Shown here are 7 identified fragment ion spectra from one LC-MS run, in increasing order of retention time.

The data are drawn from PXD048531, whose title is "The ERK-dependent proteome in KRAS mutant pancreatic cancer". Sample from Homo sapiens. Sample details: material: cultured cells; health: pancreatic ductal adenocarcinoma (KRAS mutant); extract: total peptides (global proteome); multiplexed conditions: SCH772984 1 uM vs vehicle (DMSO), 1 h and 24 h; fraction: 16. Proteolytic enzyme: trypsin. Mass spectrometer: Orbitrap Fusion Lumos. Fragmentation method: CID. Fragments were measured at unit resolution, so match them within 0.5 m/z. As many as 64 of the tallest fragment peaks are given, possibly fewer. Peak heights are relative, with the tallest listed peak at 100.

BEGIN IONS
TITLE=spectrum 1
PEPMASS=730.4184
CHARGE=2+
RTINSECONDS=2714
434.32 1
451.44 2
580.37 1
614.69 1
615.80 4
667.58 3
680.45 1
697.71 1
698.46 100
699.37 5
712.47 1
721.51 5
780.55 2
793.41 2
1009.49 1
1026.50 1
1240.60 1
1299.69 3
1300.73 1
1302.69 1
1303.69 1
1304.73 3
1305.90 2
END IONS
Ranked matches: {"(+304.21)-EM(+15.99)VLSEK(+304.21)": "90%"}
PTMs: a TMTpro tag on the N-terminus, oxidation on M2 and a TMTpro tag on K7
Formula: C51[13C]14H112N10[15N]4O20S
Precursor error: -1.8 ppm
Matched peaks:
451.44  y1
580.37  y2
667.58  y3
721.51  precursor-H2O++

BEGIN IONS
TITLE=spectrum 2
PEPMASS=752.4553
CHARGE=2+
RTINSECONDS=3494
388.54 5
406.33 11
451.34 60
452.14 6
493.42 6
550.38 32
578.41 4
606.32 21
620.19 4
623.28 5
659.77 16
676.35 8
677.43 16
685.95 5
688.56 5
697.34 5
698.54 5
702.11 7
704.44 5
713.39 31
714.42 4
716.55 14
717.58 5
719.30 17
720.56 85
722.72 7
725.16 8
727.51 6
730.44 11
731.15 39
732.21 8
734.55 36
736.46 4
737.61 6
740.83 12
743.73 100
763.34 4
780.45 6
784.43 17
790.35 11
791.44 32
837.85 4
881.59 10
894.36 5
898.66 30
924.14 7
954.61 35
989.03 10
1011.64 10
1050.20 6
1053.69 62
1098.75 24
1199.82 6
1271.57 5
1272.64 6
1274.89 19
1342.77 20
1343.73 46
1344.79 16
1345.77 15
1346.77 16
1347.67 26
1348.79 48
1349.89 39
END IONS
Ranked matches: {"(+304.21)-TSLNAYVK(+304.21)": "99%"}
PTMs: a TMTpro tag on the N-terminus and a TMTpro tag on K8
Formula: C56[13C]14H116N12[15N]4O19
Precursor error: +0.4 ppm
Matched peaks:
406.33  b1
451.34  y1
493.42  b2
550.38  y2
578.41  a3
606.32  b3
713.39  y3
714.42  y3 iso1
720.56  b4
743.73  precursor-H2O++
784.43  y4
791.44  b5
881.59  y5-NH3
898.66  y5
954.61  b6
1011.64  y6
1053.69  b7
1098.75  y7

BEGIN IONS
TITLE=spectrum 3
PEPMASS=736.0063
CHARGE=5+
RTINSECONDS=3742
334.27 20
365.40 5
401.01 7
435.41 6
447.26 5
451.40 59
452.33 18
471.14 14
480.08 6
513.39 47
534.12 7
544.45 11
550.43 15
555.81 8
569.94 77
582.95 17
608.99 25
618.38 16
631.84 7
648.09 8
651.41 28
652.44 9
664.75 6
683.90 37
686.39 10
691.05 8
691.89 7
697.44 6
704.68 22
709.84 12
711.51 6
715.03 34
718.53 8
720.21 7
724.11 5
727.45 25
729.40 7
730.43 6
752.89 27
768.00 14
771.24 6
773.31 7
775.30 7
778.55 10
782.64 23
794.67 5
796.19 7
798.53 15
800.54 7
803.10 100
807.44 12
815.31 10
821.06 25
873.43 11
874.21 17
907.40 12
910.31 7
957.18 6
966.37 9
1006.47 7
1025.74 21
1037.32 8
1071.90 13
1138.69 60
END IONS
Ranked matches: {"(+304.21)-AQGPAASAEEPK(+304.21)PVEAPAANSDQTVTVK(+304.21)": "90%"}
PTMs: a TMTpro tag on the N-terminus, a TMTpro tag on K12 and a TMTpro tag on K28
Formula: C141[13C]21H266N36[15N]6O53
Precursor error: +0.4 ppm
Matched peaks:
451.40  y1
452.33  y1 iso1
544.45  b9++ or b3-NH3
550.43  y2
651.41  y3
652.44  y3 iso1
683.90  y10++
711.51  b5-H2O
729.40  b5
768.00  y12++
800.54  b6
821.06  y18+++
873.43  b12++
957.18  y16-H2O++
966.37  y16++
1071.90  b16++

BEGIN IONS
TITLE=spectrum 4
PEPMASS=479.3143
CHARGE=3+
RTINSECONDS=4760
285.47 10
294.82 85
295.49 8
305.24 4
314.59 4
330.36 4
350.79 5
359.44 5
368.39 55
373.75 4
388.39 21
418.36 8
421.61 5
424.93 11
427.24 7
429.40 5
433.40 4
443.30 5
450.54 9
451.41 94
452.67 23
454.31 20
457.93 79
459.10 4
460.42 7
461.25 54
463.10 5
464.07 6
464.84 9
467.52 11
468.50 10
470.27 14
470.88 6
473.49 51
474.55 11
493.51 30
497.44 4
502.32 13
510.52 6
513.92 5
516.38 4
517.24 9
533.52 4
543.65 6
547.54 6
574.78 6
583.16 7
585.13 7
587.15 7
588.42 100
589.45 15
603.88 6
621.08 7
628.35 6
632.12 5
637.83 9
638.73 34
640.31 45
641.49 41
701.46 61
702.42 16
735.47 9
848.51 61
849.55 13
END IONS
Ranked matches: {"(+304.21)-LGIFLHK(+304.21)": "85%", "something else": "15%"}
PTMs: a TMTpro tag on the N-terminus and a TMTpro tag on K7
Formula: C57[13C]14H116N12[15N]4O14
Precursor error: +0.2 ppm
Matched peaks:
294.82  y2++ or b3++
368.39  b4++
418.36  b1
424.93  y4++ or b5++
451.41  y1
473.49  precursor-H2O+++
493.51  b6++
588.42  y2 or b3
701.46  y3
702.42  y3 iso1
735.47  b4
848.51  y4 or b5

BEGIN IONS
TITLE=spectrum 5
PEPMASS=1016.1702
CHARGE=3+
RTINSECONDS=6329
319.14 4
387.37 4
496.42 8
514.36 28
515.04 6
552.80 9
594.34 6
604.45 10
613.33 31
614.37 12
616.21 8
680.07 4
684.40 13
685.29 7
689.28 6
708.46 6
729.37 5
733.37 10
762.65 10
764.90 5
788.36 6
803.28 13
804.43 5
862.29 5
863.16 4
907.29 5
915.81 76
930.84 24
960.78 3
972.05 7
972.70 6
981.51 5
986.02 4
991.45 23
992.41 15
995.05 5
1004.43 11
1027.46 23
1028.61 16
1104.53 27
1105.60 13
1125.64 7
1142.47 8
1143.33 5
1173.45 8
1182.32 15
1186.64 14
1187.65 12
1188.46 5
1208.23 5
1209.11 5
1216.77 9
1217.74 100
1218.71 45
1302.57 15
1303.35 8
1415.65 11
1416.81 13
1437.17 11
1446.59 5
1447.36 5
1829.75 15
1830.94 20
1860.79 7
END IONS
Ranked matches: {"(+304.21)-GIEEEEILPGFILC(+57.02)DPSNLC(+57.02)HSGR": "99%"}
PTMs: a TMTpro tag on the N-terminus, carbamidomethylation on C14 and carbamidomethylation on C20
Formula: C125[13C]7H209N33[15N]2O43S2
Precursor error: +0.9 ppm
Matched peaks:
319.14  y3
514.36  y9++
552.80  b7++
604.45  b3
616.21  y5
708.46  y12++
729.37  y6
733.37  b4
764.90  y13++
862.29  b5
915.81  y16++
972.05  y17++
991.45  b6
992.41  b6 iso1
1027.46  y9
1104.53  b7
1105.60  b7 iso1
1142.47  y10
1143.33  y10 iso1
1217.74  b8
1218.71  b8 iso1
1302.57  y11
1415.65  y12
1437.17  b23++
1829.75  y16
1830.94  y16 iso1

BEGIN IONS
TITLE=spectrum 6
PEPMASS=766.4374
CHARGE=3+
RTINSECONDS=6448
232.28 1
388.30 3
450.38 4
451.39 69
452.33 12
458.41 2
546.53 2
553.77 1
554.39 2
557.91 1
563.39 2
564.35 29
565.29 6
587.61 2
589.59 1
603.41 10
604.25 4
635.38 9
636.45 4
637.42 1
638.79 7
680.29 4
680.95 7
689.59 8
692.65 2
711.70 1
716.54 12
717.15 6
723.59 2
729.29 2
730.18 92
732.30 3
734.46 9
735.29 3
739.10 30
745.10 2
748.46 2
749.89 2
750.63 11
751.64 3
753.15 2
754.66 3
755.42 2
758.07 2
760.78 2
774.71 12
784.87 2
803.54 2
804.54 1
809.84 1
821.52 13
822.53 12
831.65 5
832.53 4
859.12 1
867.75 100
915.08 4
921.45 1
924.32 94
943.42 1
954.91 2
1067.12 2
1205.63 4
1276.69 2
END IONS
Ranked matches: {"(+304.21)-ALNPQDYVATVADALK(+304.21)": "99%"}
PTMs: a TMTpro tag on the N-terminus and a TMTpro tag on K16
Formula: C91[13C]14H171N21[15N]4O31
Precursor error: -0.9 ppm
Matched peaks:
451.39  y1
452.33  y1 iso1
564.35  y2
565.29  y2 iso1
603.41  b3 or b8++
635.38  y3
636.45  y3 iso1
638.79  b9++
680.29  b10-H2O++
689.59  b10++
730.18  b11-H2O++
739.10  b11++
750.63  y4
751.64  y4 iso1
774.71  b12++
803.54  y5-H2O
821.52  y5
867.75  b14++
915.08  b15-H2O++
924.32  b15++
1205.63  b8
1276.69  b9

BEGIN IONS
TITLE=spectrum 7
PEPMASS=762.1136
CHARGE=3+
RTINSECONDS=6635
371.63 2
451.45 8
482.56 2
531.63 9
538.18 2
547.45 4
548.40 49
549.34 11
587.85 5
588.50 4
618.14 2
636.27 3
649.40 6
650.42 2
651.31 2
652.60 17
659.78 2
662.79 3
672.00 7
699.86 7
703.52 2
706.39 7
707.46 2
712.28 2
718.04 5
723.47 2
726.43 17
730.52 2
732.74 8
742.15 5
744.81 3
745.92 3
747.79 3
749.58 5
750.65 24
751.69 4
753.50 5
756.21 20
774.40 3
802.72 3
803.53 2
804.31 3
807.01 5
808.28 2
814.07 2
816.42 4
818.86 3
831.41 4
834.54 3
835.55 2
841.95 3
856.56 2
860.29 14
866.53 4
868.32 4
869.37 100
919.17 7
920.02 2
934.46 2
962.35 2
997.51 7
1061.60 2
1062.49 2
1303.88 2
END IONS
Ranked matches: {"(+304.21)-VAMLTQILEFGQTPK(+304.21)": "98%"}
PTMs: a TMTpro tag on the N-terminus and a TMTpro tag on K15
Formula: C92[13C]14H176N20[15N]4O28S
Precursor error: +1.4 ppm
Matched peaks:
451.45  y1
531.63  b7++
548.40  y2
549.34  y2 iso1
587.85  b8++
649.40  y3
650.42  y3 iso1
652.60  b9++
756.21  precursor-H2O+++
816.42  y5-H2O
834.54  y5
835.55  y5 iso1
860.29  b13-H2O++
869.37  b13++
1061.60  b7
1062.49  b7 iso1
1303.88  b9